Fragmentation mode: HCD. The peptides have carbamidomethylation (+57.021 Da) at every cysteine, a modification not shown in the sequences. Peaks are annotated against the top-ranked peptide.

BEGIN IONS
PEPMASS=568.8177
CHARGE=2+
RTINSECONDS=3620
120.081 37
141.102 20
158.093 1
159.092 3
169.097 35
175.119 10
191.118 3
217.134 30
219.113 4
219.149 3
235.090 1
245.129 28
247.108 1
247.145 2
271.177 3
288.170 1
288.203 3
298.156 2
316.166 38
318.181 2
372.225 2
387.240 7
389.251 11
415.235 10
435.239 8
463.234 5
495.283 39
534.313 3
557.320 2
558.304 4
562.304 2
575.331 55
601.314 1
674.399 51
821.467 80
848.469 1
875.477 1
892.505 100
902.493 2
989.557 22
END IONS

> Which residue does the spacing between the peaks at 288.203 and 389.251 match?
The spacing of 101.048 matches threonine (T), whose residue mass is 101.048.

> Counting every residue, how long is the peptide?
9 residues in total.

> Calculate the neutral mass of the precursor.
The expression (m/z − 1.00728) × 2 evaluates to 1135.621 Da.

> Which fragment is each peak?
y1 175.119
y2 288.203
y3 389.251
y4 575.331
y4++ 288.170
y5 674.399
y6 821.467
y7 892.505
y8 989.557
y8++ 495.283
b2 245.129
b3 316.166
b4 463.234
b5 562.304
y1-NH3 158.093
y2-NH3 271.177
y3-NH3 372.225
y4-H2O 557.320
y4-NH3 558.304
y7-NH3 875.477
b3-H2O 298.156
a2 217.134
a4 435.239
internal PA-CO 141.102
internal PA 169.097
internal AF-CO 191.118
internal AF 219.113
internal FV-CO 219.149
internal FV 247.145
internal AFV 318.181
internal PAFV 415.235
internal PAFVW 601.314
F immonium 120.081
W immonium 159.092

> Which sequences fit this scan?
1) FPAFVWTLR (99%)